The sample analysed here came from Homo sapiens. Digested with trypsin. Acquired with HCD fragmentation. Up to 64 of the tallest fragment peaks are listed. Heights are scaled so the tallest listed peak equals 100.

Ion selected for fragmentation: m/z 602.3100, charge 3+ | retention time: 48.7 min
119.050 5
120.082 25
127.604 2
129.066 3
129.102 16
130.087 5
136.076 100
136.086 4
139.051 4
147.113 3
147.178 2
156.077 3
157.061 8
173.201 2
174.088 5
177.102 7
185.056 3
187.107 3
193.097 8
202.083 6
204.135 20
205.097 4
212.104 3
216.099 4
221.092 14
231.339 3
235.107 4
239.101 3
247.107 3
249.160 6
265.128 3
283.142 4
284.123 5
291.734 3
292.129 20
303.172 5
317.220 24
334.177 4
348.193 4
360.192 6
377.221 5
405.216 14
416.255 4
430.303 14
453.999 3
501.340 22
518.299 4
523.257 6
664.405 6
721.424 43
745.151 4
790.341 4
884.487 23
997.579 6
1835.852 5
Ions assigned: 147.113 is y1 +K | 204.135 is y2 +G | 317.220 is y3 +L | 430.303 is y4 +L | 501.340 is y5 +A | 664.405 is y6 +Y | 721.424 is y7 +G | 884.487 is y8 +Y | 997.579 is y9 +L | 202.083 is b2 +NS | 129.102 is y1-H2O | 130.087 is y1-NH3 | 187.107 is y2-NH3 | 185.056 is b2-NH3 | 283.142 is b3-H2O | 284.123 is b3-NH3 | 790.341 is b8-H2O | 174.088 is a2 | 177.102 is internal GF-CO | 193.097 is internal YG-CO | 205.097 is internal GF | 221.092 is internal YG | 235.107 is internal FS | 292.129 is internal GFS | 334.177 is internal LYG | 348.193 is internal YAL | 405.216 is internal GYAL | 120.082 is immonium F | 136.076 is immonium Y
Possible identities:
  NSVGFSSQ(deam)LYGYALLGK, 90%
  N(deam)SVGFSSQLYGYALLGK, 5%
The site of the modification is ambiguous.
Mods: deamidation on Q8 | Elemental formula: C83H125N19O26 | Precursor error: +2.1 ppm | Cleavages seen: 10 of 16 | Protein's organism: Homo sapiens